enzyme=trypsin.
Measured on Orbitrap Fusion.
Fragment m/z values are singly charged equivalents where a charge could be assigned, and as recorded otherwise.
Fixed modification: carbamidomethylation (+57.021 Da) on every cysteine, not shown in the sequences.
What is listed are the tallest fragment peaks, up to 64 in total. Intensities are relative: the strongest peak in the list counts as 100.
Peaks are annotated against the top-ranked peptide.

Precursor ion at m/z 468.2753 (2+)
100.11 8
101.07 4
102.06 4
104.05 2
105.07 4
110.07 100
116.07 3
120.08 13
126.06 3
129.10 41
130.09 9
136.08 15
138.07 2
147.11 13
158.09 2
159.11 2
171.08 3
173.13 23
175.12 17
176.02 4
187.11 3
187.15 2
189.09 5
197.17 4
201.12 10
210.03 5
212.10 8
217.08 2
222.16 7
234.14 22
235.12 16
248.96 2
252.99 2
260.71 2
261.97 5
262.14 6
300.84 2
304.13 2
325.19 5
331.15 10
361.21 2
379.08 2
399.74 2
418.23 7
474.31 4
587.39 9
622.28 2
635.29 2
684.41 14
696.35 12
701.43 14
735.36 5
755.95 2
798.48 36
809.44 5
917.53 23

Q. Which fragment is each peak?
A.
175.12	y1 +R
361.21	y3 +VS
474.31	y4 +L
587.39	y5 +L
701.43	y6 +N
798.48	y7 +P
399.74	y7²⁺
235.12	b2 +HP
158.09	y1-NH3
684.41	y6-NH3
331.15	b3-H2O
212.10	PN internal
325.19	PNL internal
110.07	immonium H

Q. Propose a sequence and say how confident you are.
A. {"HPNLLVSR": "99%"}

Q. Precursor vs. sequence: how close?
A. The theoretical value, m/z 468.2747, yields a relative error of +1.3 ppm.

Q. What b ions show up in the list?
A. b2.